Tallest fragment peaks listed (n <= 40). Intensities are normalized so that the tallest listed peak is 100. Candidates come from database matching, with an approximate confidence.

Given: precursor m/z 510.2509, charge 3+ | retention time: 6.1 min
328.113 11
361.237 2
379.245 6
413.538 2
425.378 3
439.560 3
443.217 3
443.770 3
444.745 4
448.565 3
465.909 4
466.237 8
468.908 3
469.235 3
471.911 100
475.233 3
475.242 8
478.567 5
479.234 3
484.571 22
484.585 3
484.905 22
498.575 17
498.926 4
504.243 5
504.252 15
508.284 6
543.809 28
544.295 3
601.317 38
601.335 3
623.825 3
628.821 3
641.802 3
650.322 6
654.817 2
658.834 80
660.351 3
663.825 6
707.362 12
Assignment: DPDDAEEQRRVKA, probability 0.99
Modified residues: none | Elemental formula: C61H101N21O25 | Calculated monoisotopic mass: 1527.7277 Da | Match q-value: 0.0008 | From protein: Probable D-lactate dehydrogenase, mitochondrial (Ldhd, Q7TNG8) | Protein positions: 411-423 | Protein's organism: Mus musculus | Precursor neutral mass: 1527.731 Da | Order not fixed by the main ion series: Q8-A13
Explained peaks: 328.11 [b3]; 379.25 [y6²⁺]; 439.56 [y11³⁺]; 443.77 [y7²⁺]; 471.91 [y12³⁺]; 504.24 [precursor-H2O³⁺]; 508.28 [y8²⁺]; 543.81 [y9²⁺]; 601.32 [y10²⁺]; 650.32 [y11-NH3²⁺]; 658.83 [y11²⁺]; 707.36 [y12²⁺]

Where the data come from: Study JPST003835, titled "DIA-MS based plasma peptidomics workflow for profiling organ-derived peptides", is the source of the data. The biological material was derived from Mus musculus. Experimental condition: material: liver; extract: endogenous peptide extract. Digestion: none; peptides measured without protease treatment. Recorded on timsTOF HT.